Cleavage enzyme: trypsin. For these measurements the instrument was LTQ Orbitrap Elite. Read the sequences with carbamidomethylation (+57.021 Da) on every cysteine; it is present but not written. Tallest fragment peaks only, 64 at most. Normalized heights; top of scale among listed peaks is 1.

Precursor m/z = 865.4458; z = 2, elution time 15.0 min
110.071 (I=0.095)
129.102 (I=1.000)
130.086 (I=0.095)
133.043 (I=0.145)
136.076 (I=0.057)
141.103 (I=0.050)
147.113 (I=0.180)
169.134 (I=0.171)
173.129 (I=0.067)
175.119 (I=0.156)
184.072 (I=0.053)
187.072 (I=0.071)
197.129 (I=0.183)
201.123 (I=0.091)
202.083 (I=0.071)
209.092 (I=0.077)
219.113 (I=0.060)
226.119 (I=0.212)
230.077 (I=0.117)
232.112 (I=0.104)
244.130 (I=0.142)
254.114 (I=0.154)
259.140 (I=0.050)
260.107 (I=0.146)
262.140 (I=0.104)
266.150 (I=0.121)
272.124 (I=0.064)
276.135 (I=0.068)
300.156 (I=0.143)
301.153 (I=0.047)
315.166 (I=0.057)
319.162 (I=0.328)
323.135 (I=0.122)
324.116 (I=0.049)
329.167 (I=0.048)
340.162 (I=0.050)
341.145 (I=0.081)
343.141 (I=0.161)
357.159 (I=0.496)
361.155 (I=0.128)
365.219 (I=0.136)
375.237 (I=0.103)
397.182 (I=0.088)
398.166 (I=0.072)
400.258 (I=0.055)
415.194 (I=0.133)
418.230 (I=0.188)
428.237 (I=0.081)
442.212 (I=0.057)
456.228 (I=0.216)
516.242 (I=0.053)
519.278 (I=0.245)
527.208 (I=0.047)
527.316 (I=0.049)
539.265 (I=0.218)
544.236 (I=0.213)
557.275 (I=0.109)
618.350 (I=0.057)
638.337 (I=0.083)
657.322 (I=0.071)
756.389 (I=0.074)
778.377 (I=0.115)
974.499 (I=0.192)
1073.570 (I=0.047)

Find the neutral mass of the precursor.
The expression (m/z − 1.00728) × 2 evaluates to 1728.877 Da.

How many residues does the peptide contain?
Residue count: 16.

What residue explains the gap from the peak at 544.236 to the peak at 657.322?
The residue mass of leucine or isoleucine (L/I) is 113.084, which matches the gap of 113.086.

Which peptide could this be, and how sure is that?
NDKGEIVPVCVTVGDK
Confidence in the match: 99%

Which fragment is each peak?
129.102 y1-H2O | 357.159 int PVC | 319.162 y3 | 519.278 y5 | 456.228 int VPVC | 544.236 b5 | 974.499 y9 | 418.230 y4 | 147.113 y1 | 133.043 C(cam) immonium | 300.156 int GEI | 244.130 y2-H2O | 415.194 b4 | 361.155 int CVT | 230.077 b2 | 778.377 y7 | 557.275 int PVCVT | 262.140 y2 | 130.086 y1-NH3 | 397.182 b4-H2O | 341.145 b3-NH3 | 756.389 b7 | 398.166 b4-NH3 | 657.322 b6 | 202.083 a2 | 272.124 int VGD | 315.166 int KGE | 618.350 y6 | 516.242 a5 | 340.162 b3-H2O | 527.208 b5-NH3 | 1073.570 y10 | 301.153 y3-H2O

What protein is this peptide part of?
10 kDa heat shock protein, mitochondrial (CSKR_202088, A0A8T1LX26, Clonorchis sinensis), residues 55 to 70.

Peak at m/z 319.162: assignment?
At m/z 319.162 the ion is y3, which denotes the last 3 residues (GDK), charge 1+.

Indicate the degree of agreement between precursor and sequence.
Theory gives m/z 865.4431; the error is then +3.1 ppm.

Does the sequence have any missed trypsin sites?
Yes, 1: after K3.